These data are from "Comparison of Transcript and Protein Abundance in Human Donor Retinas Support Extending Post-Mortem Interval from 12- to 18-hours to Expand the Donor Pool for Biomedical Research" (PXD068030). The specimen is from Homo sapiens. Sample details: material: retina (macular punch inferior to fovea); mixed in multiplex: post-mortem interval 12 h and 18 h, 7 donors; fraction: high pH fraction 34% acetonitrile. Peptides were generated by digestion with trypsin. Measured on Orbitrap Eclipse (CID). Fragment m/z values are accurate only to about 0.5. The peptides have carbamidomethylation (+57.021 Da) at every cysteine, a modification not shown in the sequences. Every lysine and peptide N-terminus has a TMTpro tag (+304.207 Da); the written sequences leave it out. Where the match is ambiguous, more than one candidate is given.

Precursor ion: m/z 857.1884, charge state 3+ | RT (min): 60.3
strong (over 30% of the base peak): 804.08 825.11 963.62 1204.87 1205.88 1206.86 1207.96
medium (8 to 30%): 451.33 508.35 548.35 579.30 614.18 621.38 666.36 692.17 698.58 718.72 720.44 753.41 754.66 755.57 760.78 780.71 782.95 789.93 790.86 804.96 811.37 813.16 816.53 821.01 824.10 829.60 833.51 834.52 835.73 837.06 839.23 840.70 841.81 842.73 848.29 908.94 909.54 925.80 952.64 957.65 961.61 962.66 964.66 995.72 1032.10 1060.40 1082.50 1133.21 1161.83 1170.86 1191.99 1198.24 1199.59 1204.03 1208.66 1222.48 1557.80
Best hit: TTNVLGAVNKPLSSAGK
P(correct): 99%
Also possible: none found
Mods: only the fixed ones; Chemical formula: C95[13C]21H200N24[15N]6O33; Intensity explained: 38%; Cleavages seen: 14 of 16; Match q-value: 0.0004; From protein: Sister chromatid cohesion protein PDS5 homolog B (PDS5B, Q9NTI5); Precursor neutral mass: 2568.543 Da
Fragment assignments:
804.08 b10++
963.62 y7
925.80 y13++
755.57 y9++
1060.40 b16++
1032.10 y15++ or b15++
753.41 y5
720.44 b4
833.51 b5
908.94 b12++
964.66 y7 isotope
952.64 b13++
508.35 y2
840.70 y11++
961.61 b7
698.58 y8++
451.33 y1
666.36 y4
834.52 b5 isotope
621.38 b3
1082.50 y16++
962.66 b7 isotope
579.30 y3